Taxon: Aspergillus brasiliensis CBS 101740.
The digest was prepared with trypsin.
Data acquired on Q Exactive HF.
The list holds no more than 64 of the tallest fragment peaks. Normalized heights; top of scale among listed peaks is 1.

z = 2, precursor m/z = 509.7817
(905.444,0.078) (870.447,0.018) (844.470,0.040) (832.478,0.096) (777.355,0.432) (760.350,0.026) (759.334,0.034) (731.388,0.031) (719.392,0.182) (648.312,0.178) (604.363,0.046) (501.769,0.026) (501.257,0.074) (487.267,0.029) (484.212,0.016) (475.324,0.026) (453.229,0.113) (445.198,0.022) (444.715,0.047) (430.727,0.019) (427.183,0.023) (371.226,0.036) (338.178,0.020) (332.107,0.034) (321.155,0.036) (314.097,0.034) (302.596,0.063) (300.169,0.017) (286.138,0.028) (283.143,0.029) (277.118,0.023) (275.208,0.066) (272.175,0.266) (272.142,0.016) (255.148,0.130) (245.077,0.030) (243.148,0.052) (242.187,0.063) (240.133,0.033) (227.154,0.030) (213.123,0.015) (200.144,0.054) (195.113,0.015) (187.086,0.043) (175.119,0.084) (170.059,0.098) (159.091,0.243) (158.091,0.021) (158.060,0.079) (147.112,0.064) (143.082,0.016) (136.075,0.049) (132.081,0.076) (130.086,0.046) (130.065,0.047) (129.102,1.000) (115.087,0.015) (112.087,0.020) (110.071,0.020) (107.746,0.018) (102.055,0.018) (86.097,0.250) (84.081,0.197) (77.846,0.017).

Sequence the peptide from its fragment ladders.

Charge 2+ and m/z 509.7817 put the neutral mass of the precursor at 1017.549 Da.

Here is the y series, read from the C-terminus and starting from water plus a proton (19.018):
y1 147.112: +128.094 = K
y2 275.208: +128.096 = K
y4 475.324: +200.116 = possibly L/I + S, or T + V
y5 604.363: +129.039 = E
y6 719.392: +115.029 = D
y7 832.478: +113.086 = L/I
Whole peptide (MH+) minus the last y ion: 186.08 = W

Sequence with mass gaps: WLDE[200.116]KK. I and L are not distinguished.

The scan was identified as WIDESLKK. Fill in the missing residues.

200.116 Da is SL, whose residues add up to 200.116.
Whole peptide: calculated 1017.549 Da, measured 1017.549.

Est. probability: 99%
Fragment matches:
  129.102 y1-H2O+
  272.175 a2+
  86.097 immonium L/I
  159.091 immonium W
  84.081 immonium K-NH3
  719.392 y6+
  832.478 y7+
  275.208 y2+
  147.112 y1+
  604.363 y5+
  130.086 y1-NH3+
  314.097 int(DES-H2O)
  332.107 int(DES)
  475.324 y4+
  102.055 immonium E
  300.169 b2+